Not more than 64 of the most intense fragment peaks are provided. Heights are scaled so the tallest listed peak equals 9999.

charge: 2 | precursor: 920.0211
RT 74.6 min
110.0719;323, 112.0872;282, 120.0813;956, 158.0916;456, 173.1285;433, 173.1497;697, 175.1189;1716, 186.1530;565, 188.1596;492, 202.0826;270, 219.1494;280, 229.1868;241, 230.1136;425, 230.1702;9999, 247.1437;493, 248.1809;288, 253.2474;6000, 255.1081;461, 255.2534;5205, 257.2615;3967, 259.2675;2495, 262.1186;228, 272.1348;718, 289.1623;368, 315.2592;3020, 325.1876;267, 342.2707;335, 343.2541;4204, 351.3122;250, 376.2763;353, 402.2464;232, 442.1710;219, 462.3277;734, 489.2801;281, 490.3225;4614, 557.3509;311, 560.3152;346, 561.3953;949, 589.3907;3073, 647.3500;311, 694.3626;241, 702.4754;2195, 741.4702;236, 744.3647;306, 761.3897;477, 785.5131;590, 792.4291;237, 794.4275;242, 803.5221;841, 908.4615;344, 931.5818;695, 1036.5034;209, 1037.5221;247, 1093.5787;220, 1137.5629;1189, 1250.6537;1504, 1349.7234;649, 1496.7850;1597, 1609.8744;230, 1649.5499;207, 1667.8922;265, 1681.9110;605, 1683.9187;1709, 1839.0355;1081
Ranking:
1. (tmt)-IFVLTQFNSASLNR [99%]
Elemental formula: C81[13C]4H136N21[15N]O23; Intensity explained: 62%; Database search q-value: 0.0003; Stretches of unproven order: none
Assigned peaks: 112.0872 -> imm(R-NH3); 120.0813 -> imm(F); 158.0916 -> y1-NH3; 175.1189 -> y1; 202.0826 -> int(NS); 219.1494 -> int(FV-CO); 230.1136 -> int(TQ); 230.1702 -> cleaved tag; 247.1437 -> int(FV); 262.1186 -> int(FN); 272.1348 -> y2-NH3; 289.1623 -> y2; 315.2592 -> a1; 343.2541 -> b1; 402.2464 -> y3; 462.3277 -> a2; 489.2801 -> y4; 490.3225 -> b2; 560.3152 -> y5; 561.3953 -> a3; 589.3907 -> b3; 647.3500 -> y6; 702.4754 -> b4; 744.3647 -> y7-NH3; 761.3897 -> y7; 785.5131 -> b5-H2O; 803.5221 -> b5; 908.4615 -> y8; 931.5818 -> b6; 1137.5629 -> y10; 1250.6537 -> y11; 1349.7234 -> y12; 1496.7850 -> y13; 1839.0355 -> p

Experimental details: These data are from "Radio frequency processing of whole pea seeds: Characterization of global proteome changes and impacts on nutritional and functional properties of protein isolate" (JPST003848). Sample organism: Lathyrus oleraceus subsp. oleraceus. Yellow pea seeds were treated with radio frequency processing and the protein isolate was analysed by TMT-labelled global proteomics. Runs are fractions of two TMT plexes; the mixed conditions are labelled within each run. Sample details: material: seed protein isolate. For digestion, trypsin was used. Analysis was carried out on Q Exactive.